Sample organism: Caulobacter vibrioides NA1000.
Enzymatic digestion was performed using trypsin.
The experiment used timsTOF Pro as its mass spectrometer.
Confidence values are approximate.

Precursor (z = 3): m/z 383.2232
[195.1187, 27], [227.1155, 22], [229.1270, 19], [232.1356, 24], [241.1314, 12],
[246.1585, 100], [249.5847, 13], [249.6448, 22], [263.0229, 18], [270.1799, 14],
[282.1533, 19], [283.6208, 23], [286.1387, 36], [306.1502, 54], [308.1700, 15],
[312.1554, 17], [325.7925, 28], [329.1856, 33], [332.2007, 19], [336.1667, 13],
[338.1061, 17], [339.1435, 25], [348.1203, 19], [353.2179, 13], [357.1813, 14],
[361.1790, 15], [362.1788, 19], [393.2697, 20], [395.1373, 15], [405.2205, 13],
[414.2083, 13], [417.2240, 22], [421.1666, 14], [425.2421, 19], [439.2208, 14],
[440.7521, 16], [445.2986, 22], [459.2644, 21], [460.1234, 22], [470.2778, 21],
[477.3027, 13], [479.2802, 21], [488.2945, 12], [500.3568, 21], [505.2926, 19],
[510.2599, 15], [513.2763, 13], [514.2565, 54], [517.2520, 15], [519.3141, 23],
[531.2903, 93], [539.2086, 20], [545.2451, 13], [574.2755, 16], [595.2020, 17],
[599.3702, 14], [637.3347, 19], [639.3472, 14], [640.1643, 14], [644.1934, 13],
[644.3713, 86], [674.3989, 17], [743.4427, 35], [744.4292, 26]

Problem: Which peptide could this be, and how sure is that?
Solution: VPAHVLGLDAR 0.99

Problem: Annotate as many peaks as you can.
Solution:
y2: 246.1585
y3: 361.1790
y5: 531.2903
y6: 644.3713
y7: 743.4427
y8++: 440.7521
b4: 405.2205
b7: 674.3989
y2-NH3: 229.1270
y5-H2O: 513.2763
y5-NH3: 514.2565
b6-H2O: 599.3702
VLG internal: 270.1799
GLD internal: 286.1387
AHV internal: 308.1700

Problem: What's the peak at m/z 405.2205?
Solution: It is b4 at m/z 405.2205: the first 4 residues (VPAH), charge 1+.